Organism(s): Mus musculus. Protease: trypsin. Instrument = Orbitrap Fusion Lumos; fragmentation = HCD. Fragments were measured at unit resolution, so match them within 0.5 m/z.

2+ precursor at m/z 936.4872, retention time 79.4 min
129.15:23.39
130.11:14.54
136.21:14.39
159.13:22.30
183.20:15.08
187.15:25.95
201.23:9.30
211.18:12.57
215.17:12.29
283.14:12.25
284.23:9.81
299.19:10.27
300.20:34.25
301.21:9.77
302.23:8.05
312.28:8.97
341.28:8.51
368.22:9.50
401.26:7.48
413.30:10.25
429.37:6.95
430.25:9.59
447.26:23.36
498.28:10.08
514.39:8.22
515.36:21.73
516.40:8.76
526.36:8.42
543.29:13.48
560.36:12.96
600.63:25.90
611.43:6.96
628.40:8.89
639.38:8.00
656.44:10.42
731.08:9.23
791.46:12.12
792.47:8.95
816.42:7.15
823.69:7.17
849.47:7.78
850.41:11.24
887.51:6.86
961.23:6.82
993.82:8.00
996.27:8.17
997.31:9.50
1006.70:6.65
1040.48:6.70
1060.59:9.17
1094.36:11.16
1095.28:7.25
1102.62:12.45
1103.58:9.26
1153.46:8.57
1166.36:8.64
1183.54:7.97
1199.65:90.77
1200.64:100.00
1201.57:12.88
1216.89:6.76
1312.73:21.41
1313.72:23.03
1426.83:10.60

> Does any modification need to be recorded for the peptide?
No, there is none to report.

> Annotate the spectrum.
y10	1199.65
b3	300.20
y10 2+	600.63
b4	447.26
y4	515.36
y11	1312.73
imm(Y)	136.21
b5-NH3	543.29
b5	560.36
y9	1102.62
b3-NH3	283.14
y6	791.46
b8-NH3	850.41
a13	1426.83
b6-NH3	656.44
y4-NH3	498.28
b4-NH3	430.25
y9 isotope	1103.58
y5	628.40
y4 isotope	516.40
b8-H2O	849.47
y3-NH3	401.26
y5-NH3	611.43
b4-H2O	429.37

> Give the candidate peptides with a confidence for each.
#1 NGQFILPPVDYLPENR: high

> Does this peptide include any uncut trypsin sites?
The peptide contains none.